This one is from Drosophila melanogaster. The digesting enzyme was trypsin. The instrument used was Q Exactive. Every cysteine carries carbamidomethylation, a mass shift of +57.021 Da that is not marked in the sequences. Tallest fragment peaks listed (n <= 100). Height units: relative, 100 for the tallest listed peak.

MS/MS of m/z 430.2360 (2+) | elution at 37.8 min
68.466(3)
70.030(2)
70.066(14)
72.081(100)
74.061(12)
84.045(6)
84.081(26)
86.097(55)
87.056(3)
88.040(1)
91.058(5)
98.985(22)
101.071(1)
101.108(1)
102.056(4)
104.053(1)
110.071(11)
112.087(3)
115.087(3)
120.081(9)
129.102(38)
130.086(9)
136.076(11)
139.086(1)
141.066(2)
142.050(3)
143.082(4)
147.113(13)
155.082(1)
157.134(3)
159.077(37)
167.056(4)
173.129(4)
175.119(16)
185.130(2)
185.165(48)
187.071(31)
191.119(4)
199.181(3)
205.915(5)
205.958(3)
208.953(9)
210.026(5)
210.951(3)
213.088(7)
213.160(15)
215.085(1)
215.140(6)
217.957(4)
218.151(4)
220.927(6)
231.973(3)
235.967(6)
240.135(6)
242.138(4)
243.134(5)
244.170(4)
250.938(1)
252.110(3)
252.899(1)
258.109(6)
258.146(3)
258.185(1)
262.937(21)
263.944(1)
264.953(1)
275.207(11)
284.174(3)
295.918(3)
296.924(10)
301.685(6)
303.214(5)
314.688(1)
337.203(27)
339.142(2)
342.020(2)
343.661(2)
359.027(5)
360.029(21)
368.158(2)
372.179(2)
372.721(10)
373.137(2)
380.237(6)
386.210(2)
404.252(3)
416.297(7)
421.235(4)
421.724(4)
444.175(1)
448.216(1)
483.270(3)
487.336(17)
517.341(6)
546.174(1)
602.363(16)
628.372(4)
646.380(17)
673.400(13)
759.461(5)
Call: N[+0.9840]AADALKR
Confidence: 99%
Mods: deamidation on N1
Molecular formula: C35H62N12O13
Theoretical neutral mass: 858.4559 Da
Precursor mass error: +1.8 ppm
Cleavages seen: 7 of 7
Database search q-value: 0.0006
From protein: Charged multivesicular body protein 4 (shrb, Q8T0Q4)
Taxon: Drosophila melanogaster
Neutral mass: 858.457 Da
Order taken from the database: none
Peak annotations: 175.119: y1; 303.214: y2; 416.297: y3; 487.336: y4; 244.170: y4^2; 602.363: y5; 301.685: y5^2; 673.400: y6; 337.203: y6^2; 372.721: y7^2; 187.071: b2; 258.109: b3; 373.137: b4; 444.175: b5; 88.040: a1; 159.077: a2; 421.235: parent-H2O^2; 421.724: parent-NH3^2; 84.081: immonium K-NH3; 86.097: immonium L/I; 101.108: immonium K; 112.087: immonium R-NH3